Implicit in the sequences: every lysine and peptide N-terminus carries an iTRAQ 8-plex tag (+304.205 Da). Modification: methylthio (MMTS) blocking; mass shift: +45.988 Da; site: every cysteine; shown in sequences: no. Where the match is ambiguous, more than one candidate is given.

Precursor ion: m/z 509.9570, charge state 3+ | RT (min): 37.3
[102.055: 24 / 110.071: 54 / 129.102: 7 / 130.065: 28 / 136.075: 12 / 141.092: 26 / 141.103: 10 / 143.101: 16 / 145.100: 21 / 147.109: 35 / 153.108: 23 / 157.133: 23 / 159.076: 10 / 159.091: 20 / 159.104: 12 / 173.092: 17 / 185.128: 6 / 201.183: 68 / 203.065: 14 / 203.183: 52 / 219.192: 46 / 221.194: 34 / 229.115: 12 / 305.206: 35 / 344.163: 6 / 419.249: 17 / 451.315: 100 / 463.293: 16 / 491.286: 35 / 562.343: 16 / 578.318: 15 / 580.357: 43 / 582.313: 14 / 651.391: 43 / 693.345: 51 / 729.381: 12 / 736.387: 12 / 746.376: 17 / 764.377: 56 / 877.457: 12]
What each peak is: y1 = 451.315; y2 = 580.357; y3 = 651.391; b1 = 491.286; b2 = 578.318; b3 = 693.345; b4 = 764.377; b5 = 877.457; y2-H2O = 562.343; b4-H2O = 746.376; a1 = 463.293; a4 = 736.387; Imm-E = 102.055; Imm-W = 159.091
First choice: WSDALAEK (99%)
PTMs: only the fixed ones
Formula: C55[13C]14H110N16[15N]2O20
Monoisotopic mass: 1526.8554 Da
Precursor mass error: -4.1 ppm
Explained intensity: 43%
Cleavages seen: 7 of 7
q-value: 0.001
Source protein: GLIPR1-like protein 1 (GLIPR1L1, A0A0V1ECP8)
Protein positions: 222-229
Taxon: Trichinella pseudospiralis
Observed mass: 1526.849 Da

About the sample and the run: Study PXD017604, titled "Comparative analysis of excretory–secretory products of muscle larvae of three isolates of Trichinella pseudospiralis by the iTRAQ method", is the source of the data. The sample was obtained from Trichinella pseudospiralis. Conditions of this sample: material: excretory-secretory products of muscle larvae; time: muscle larva stage; isolates mixed: USA, Australia, Russia (2 channels each). The peptides come from proteins digested with trypsin. Acquisition was done on Q Exactive.